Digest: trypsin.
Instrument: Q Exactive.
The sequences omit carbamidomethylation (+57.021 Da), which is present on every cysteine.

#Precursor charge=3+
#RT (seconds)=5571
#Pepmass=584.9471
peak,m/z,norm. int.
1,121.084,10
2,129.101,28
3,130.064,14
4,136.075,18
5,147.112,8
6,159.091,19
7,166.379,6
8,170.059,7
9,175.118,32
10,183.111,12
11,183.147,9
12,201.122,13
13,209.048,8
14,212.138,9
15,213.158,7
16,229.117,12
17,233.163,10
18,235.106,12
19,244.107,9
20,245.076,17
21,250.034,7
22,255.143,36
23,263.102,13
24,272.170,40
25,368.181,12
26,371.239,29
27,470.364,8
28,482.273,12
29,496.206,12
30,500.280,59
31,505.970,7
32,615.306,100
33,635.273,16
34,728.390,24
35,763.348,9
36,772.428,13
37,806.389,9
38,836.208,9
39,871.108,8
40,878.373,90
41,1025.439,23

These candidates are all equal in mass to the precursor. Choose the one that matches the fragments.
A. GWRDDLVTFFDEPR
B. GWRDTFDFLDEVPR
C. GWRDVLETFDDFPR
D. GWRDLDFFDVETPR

Chosen: B (GWRDTFDFLDEVPR). The b and y ions that match come to 3 for A, 10 for B, 3 for C and 3 for D.

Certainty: firm
Identified fragments: y1 (175.12), y2 (272.17), y3 (371.24), y4 (500.28), y5 (615.31), y6 (728.39), b2 (244.11), b6 (763.35), b7 (878.37), b8 (1025.44), y2-NH3 (255.14), y4-H2O (482.27), internal LD-CO (201.12), internal LD (229.12), internal FD-CO (235.11), internal DE (245.08), internal FD (263.10), imm(W) (159.09)